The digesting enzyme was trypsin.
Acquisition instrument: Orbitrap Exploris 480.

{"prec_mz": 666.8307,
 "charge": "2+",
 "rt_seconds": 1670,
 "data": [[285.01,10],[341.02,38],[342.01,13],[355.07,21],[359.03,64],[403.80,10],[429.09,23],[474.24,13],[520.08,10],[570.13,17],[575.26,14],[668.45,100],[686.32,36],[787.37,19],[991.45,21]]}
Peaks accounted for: 474.24 y4 | 686.32 y6 | 787.37 y7 | 991.45 y9
Assignment: LDLGFTPDQGNR
Estimated confidence: highly likely
Molecular formula: C57H89N17O20; Calculated mass: 1331.6470 Da; Error: -0.1 ppm; Matched intensity: 22%; Backbone bonds with an ion: 4 of 11; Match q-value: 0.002; Precursor neutral mass: 1331.647 Da; Stretches of unproven order: L1-L3, G4-F5, P7-D8, Q9-R12